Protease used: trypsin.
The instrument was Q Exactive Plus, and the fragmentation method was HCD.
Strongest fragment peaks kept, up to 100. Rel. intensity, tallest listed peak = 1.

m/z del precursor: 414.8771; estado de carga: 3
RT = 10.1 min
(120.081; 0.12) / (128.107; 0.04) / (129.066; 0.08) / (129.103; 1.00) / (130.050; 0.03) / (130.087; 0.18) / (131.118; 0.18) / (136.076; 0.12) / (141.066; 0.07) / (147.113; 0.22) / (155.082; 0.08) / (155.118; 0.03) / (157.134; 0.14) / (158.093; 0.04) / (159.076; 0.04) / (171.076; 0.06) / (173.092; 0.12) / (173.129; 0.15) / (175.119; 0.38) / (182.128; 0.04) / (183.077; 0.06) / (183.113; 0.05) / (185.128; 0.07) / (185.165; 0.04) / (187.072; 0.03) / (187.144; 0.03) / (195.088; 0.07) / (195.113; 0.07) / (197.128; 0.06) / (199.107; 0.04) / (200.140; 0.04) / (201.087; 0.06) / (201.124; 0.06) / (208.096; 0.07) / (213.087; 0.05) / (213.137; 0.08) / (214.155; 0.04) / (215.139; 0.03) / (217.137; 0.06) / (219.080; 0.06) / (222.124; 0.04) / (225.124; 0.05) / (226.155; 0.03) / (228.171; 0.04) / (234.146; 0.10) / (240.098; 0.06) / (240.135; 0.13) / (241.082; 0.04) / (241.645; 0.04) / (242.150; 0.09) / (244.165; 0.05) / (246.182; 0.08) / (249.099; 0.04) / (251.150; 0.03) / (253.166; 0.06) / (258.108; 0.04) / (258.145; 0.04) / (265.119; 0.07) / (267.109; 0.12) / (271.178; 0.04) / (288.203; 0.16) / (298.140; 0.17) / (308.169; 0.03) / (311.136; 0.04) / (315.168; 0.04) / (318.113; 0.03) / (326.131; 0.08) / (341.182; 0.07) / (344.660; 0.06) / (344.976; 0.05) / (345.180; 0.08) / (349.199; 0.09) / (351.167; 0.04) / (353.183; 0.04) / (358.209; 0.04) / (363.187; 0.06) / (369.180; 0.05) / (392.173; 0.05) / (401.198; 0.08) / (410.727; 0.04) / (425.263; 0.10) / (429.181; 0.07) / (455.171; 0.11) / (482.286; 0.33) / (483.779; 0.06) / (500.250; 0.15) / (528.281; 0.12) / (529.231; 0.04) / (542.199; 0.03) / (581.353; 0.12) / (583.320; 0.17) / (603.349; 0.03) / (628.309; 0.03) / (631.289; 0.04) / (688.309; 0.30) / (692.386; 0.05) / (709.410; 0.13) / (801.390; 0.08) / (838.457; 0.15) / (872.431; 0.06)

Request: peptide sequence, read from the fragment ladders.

The 3+ precursor ion, m/z 414.8771, has neutral mass 1241.609 Da.

The y ions, taken from the C-terminus, build up from water plus a proton (19.018):
y1 147.113: +128.095 = K
y2 234.146: +87.033 = S
y3 363.187: +129.041 = E
y4 500.250: +137.063 = H
y5 631.289: +131.039 = M
y6 688.309: +57.020 = G
y7 801.390: +113.081 = L/I
y8 872.431: +71.041 = A
Interval from the last y ion to the full peptide (MH+): 370.19 = a stretch that the mass alone does not identify

These singly charged ions give only part of the sequence: (370.19 Da)ALGMHESK. Leu and Ile weigh the same, so both are written L.

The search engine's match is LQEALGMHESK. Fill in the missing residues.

The gap of 370.19 is LQE, calculated 370.185.
The whole peptide comes to 1241.607 Da, against 1241.609 measured.

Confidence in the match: 99%
Fragment matches:
* 129.10 = y1-18
* 130.09 = y1-17
* 147.11 = y1
* 173.09 = y3-18^2
* 214.16 = a2
* 225.12 = b2-17
* 234.15 = y2
* 242.15 = b2
* 344.66 = y6^2
* 345.18 = y3-18
* 353.18 = b3-18
* 363.19 = y3
* 401.20 = y7^2
* 500.25 = y4
* 631.29 = y5
* 688.31 = y6
* 801.39 = y7
* 872.43 = y8
Likely co-fragmented peptide: KADMLEKEQVGHIR (4+), giving y1 175.12, b2 200.14, y2 288.20, b3 315.17, y3 425.26, y4 482.29, y5 581.35, y6 709.41, y7 838.46